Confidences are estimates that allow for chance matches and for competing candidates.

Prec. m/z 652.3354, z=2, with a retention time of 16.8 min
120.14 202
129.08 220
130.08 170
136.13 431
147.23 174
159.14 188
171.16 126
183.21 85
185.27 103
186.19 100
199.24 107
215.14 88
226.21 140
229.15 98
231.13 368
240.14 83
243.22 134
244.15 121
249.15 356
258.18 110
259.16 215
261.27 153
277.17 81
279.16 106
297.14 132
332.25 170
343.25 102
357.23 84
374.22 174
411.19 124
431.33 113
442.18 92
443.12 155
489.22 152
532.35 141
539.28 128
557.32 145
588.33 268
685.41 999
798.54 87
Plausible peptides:
1. IGGEQTWTVANK 99%
Modified residues: none
Formula: C57H90N16O19
Precursor error: -0.4 ppm
Share of listed intensity explained: 21%
Cleavages seen: 7 of 11
Cleavage: one end was not made by the enzyme
Order not fixed by the main ion series: I1-G2, G3-E4, Q5-W7
Marked peaks:
  129.08 y1-H2O
  147.23 y1
  159.14 immonium W
  171.16 b2
  243.22 y2-H2O
  261.27 y2
  332.25 y3
  357.23 b4
  431.33 y4
  532.35 y5

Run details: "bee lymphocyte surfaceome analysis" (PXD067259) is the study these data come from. The biological source of the sample is Apis mellifera. The protein sample was treated with trypsin for digestion. MS instrument: Orbitrap Exploris 240 | fragmentation: HCD. The fragment scans are low resolution (about ±0.5 m/z).